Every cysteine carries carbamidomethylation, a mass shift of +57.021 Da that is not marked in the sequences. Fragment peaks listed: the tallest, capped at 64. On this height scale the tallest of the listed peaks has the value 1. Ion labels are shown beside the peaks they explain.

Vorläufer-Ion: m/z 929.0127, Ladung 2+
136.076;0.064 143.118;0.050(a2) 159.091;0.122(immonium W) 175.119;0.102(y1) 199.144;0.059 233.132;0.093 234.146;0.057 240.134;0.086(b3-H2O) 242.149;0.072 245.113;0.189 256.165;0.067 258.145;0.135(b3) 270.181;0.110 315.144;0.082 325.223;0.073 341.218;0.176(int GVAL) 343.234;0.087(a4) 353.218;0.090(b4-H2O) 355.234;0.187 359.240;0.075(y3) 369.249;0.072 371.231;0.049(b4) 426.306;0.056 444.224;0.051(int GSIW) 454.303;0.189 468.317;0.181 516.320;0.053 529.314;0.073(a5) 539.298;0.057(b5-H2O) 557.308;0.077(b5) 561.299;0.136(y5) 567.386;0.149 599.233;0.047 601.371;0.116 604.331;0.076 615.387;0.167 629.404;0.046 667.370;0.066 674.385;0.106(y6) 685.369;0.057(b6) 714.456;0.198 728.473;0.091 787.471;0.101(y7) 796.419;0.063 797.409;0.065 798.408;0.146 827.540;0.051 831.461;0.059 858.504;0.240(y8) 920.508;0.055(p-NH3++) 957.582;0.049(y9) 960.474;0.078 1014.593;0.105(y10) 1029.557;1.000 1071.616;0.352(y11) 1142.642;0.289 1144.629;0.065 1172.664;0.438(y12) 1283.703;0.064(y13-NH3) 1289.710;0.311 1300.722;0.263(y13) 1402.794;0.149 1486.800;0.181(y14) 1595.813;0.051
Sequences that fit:
- LGSIWQTGGVALLSDAIR, probability 99%
Monoisotopic mass: 1856.0156 Da
Error: -2.6 ppm
Matched intensity: 41%
Bonds covered: 13 of 17
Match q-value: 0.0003

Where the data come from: Experimental condition: organism: Synechococcus; treatment: cyanophage infection. The protease used was trypsin. Precursors were fragmented using HCD; instrument: Q Exactive.